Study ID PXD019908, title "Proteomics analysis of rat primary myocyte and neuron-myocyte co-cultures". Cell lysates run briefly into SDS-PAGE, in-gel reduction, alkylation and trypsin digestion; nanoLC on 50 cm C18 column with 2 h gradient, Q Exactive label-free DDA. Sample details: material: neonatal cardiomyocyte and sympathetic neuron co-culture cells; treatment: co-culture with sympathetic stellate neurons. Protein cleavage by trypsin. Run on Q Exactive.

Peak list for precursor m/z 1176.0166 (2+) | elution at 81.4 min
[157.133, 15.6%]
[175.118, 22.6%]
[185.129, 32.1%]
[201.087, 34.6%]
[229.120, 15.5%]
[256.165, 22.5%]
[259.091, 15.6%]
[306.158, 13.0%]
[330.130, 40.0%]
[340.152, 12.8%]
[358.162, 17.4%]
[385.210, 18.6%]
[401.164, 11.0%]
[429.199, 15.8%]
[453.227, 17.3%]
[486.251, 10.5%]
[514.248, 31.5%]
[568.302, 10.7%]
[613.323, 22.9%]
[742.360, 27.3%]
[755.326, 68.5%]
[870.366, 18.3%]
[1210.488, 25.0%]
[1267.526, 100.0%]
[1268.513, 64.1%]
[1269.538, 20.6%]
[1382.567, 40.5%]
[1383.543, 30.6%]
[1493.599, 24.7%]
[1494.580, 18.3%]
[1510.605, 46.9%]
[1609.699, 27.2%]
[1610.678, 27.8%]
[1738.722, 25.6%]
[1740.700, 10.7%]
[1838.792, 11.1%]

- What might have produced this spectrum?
  ALAEEVEVQDGPNEDGNMFMR (99%)

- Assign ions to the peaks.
    1267.526 y11
  755.326 y6
  1510.605 y13
  1382.567 y12
  330.130 int. AEE
  201.087 int. AE
  185.129 b2
  514.248 b5
  742.360 b7
  1609.699 y14
  1738.722 y15
  1210.488 y10
  1493.599 y13-NH3
  613.323 b6
  175.118 y1
  256.165 b3
  385.210 b4
  870.366 y7
  358.162 int. EEV
  453.227 y3
  429.199 int. AEEV
  157.133 a2
  259.091 int. EE
  229.120 int. EV
  306.158 y2
  340.152 int. EEV-H2O

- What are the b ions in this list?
  b2, b3, b4, b5, b6 and b7.

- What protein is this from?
  Cytochrome c-1 (Cyc1, D3ZFQ8), residues 148 to 168.

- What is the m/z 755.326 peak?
  The ion y6 accounts for m/z 755.326: the last 6 residues (GNMFMR), charge 1+.